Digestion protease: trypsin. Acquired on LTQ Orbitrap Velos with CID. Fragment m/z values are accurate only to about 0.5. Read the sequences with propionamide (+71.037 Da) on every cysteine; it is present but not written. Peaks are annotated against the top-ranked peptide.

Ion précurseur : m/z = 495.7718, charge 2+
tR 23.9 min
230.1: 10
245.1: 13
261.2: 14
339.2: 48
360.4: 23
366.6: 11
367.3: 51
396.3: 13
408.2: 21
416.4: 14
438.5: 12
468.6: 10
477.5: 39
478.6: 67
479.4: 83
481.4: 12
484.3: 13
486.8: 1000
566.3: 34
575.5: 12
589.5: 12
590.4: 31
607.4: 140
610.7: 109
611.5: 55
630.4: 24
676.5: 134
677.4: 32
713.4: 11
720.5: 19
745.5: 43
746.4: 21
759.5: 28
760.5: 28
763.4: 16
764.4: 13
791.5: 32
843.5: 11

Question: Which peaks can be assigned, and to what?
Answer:
mz,ion
261.2,y2+
408.2,y3+
479.4,y4+
607.4,y5+
791.5,y7+
590.4,y5-NH3+
367.3,b4-NH3+
566.3,b6-NH3+
486.8,parent-H2O++

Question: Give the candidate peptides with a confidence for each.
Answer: QAAIQAFNK (confidence 0.99)

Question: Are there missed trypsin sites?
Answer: Missed sites: 0.

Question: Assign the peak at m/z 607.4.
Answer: The identity of the m/z 607.4 peak is y5+: the last 5 residues (QAFNK), charge 1+.

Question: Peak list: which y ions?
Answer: y2, y3, y4, y5 and y7.